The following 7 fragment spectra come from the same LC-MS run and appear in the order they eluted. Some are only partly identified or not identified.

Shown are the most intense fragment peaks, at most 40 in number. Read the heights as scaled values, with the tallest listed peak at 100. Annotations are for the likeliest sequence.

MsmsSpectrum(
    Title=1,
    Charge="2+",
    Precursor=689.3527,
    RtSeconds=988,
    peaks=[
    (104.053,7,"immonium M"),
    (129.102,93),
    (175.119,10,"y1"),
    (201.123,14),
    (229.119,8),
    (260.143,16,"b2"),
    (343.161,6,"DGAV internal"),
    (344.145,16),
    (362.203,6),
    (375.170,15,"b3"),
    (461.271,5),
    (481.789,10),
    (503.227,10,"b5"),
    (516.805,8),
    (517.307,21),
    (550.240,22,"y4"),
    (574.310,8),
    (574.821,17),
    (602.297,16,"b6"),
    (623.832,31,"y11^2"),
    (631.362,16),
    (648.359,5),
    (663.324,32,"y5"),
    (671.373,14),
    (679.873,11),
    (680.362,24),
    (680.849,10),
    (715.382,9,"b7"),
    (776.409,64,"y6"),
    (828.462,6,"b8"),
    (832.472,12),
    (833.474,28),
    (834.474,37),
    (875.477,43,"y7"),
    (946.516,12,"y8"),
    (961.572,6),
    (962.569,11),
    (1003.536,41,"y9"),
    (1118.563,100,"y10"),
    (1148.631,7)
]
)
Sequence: MKDGAVLINC(pam)SR
Certainty: fair, 70%
Competing matches: none of these [speculative, 30%]

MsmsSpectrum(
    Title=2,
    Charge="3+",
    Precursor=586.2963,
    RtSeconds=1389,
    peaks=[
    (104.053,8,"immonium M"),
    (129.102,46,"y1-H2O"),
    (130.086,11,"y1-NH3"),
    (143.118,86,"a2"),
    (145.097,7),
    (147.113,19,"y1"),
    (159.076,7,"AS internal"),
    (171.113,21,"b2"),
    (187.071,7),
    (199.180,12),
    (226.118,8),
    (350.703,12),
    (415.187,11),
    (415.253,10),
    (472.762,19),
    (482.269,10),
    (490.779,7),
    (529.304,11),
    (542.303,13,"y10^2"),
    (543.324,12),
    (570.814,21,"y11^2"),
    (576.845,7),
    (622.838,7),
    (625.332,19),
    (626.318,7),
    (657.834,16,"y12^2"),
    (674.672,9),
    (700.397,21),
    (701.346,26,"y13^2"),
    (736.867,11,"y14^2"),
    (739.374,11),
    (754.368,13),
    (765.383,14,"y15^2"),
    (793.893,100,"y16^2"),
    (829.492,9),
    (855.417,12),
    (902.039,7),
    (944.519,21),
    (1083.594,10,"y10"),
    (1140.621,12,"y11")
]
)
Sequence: GLGGASC(pam)GPGPMGRDIIK
Certainty: tentative, 40%
Competing matches: none of these [tentative, 60%]

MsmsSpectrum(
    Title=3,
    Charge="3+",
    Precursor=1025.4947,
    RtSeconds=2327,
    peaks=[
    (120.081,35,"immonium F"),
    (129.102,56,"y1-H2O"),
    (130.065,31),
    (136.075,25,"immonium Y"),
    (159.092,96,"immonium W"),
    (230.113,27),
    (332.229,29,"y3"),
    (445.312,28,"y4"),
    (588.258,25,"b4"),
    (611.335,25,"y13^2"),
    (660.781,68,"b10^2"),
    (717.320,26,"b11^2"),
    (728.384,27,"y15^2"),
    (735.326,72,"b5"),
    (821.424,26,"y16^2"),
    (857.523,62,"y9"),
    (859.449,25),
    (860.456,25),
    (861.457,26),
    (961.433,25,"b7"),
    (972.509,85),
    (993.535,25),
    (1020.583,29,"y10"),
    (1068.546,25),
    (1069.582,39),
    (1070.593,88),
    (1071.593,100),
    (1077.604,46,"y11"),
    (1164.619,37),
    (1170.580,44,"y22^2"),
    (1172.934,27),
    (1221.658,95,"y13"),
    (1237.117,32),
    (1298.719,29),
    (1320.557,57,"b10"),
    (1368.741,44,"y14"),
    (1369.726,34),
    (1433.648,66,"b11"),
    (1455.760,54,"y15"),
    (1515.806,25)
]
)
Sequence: YIC(pam)HFPETEEIWSFGSGYGGNALLGKK
Certainty: fair, 70%
Competing matches: none of these [speculative, 30%]

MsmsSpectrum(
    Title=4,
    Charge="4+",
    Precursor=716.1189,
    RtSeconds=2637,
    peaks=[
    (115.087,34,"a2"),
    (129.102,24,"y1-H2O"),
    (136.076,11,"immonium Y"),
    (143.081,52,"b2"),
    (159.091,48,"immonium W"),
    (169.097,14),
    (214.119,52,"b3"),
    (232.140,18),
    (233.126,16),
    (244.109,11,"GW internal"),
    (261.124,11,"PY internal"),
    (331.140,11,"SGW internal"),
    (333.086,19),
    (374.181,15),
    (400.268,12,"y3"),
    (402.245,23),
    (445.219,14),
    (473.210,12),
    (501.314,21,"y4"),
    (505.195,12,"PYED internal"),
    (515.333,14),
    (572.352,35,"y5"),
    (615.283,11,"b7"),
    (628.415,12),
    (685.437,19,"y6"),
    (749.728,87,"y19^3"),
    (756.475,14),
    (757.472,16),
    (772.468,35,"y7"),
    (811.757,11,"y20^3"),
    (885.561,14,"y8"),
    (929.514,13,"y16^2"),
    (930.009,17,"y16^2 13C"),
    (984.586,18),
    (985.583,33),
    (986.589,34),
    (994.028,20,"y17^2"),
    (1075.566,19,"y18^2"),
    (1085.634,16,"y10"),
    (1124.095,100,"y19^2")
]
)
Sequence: AAAASGWPYEDLC(pam)EKIAELSLATPRK
Certainty: fair, 65%
Competing matches: none of these [speculative, 35%]

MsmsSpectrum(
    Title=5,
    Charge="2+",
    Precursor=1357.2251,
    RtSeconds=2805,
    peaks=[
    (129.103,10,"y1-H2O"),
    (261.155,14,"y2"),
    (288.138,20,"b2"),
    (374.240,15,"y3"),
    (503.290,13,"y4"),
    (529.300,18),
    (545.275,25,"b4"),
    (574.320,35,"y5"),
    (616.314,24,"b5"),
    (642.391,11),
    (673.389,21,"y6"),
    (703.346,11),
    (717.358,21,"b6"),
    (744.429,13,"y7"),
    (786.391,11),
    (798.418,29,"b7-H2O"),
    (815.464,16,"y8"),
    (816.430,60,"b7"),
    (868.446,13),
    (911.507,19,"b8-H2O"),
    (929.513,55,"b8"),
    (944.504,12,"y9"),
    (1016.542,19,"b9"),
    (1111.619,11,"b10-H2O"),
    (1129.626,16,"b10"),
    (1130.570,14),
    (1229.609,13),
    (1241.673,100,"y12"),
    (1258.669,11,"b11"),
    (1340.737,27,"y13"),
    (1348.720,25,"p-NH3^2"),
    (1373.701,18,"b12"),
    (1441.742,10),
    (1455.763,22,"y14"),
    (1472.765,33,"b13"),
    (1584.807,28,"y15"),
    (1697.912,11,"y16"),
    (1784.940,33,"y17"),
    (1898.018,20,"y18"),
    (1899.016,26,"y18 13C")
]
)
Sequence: IC(pam)KEATVISIEDVPSLEAAVAELNK
Certainty: fair, 75%
Competing matches: none of these [speculative, 25%]

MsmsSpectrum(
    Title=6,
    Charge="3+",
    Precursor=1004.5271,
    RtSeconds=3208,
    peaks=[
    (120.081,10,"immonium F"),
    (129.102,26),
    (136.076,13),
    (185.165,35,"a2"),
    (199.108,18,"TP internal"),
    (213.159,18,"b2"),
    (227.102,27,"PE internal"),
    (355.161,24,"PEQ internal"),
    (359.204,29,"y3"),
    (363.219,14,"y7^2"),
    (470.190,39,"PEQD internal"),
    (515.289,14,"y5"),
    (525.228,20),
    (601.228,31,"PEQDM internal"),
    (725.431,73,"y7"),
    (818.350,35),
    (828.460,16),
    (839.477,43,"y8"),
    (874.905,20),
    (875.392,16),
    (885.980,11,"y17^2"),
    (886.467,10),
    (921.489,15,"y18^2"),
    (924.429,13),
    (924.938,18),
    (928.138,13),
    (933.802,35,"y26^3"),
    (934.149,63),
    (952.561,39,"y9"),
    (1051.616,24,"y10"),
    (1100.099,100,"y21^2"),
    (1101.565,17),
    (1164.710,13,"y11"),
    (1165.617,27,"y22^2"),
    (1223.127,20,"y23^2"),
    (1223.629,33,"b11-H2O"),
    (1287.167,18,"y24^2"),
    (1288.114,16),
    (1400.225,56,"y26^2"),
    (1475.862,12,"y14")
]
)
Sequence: IVPEQDMPFLADGTPVDIVLNPLGVPSR with a sodium ion in place of a proton (+21.982 Da); the site is not settled
Certainty: good, 90%
Competing matches: n/a
From protein: DNA-directed RNA polymerase subunit beta (rpoB, B2UQY2)

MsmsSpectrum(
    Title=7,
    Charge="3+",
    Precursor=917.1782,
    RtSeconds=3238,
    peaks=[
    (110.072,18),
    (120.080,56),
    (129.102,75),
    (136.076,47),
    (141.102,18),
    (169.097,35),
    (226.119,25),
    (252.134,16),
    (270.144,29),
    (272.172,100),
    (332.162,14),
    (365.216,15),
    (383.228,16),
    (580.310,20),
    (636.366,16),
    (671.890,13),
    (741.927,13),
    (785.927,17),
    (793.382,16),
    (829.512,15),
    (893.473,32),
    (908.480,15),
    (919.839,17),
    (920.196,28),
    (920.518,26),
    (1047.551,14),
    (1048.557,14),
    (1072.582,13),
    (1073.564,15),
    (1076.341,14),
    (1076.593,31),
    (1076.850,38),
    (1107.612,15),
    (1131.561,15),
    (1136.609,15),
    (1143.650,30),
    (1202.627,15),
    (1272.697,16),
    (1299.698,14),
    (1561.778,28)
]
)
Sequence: unknown

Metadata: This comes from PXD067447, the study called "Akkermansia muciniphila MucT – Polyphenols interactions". Sample organism: Akkermansia muciniphila ATCC BAA-835. Conditions of this sample: strain: MucT (ATCC BAA-835); material: cells; medium: basal medium; treatment: vehicle control; time: 12 h. Protease for the digest: trypsin. Fragmentation: HCD; instrument: Orbitrap Exploris 480.